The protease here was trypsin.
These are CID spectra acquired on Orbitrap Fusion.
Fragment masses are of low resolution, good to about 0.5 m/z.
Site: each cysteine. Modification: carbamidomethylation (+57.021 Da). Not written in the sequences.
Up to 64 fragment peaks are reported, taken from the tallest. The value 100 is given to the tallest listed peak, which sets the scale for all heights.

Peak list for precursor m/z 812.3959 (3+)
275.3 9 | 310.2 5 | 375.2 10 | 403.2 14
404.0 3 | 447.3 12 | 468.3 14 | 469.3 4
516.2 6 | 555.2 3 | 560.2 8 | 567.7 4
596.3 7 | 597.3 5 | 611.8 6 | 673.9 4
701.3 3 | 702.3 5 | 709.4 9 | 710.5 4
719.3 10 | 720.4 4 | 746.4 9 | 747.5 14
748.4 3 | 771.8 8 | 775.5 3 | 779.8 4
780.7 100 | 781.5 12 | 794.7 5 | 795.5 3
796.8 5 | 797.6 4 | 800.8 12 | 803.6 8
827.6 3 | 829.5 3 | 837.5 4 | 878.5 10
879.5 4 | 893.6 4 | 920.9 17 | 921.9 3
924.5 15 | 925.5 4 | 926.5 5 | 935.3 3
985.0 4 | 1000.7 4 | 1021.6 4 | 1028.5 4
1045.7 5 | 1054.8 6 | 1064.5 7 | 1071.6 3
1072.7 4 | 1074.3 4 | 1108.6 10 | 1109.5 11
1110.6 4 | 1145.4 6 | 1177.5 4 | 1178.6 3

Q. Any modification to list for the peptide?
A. No modification to report.

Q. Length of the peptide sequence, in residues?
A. Peptide length = 21 residues.

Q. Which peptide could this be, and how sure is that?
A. QYQADISEQAETFSQIQSAYK
Match confidence: near certain, 99%

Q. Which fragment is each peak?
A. 310.2 [y2], 468.3 [y4], 596.3 [y5], 709.4 [y6], 837.5 [y7], 924.5 [y8], 1071.6 [y9], 1072.7 [y19^2], 719.3 [b6], 935.3 [b8], 920.9 [b16^2], 403.2 [b3-NH3], 701.3 [b6-H2O], 702.3 [b6-NH3], 747.5 [b13-H2O^2], 404.0 [b3-NH3 M+1], 469.3 [y4 M+1], 710.5 [y6 M+1], 720.4 [b6 M+1], 925.5 [y8 M+1]

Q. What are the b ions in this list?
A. b6, b8 and b16.

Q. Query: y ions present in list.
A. y2, y4, y5, y6, y7, y8, y9 and y19.

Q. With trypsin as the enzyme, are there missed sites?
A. It has none.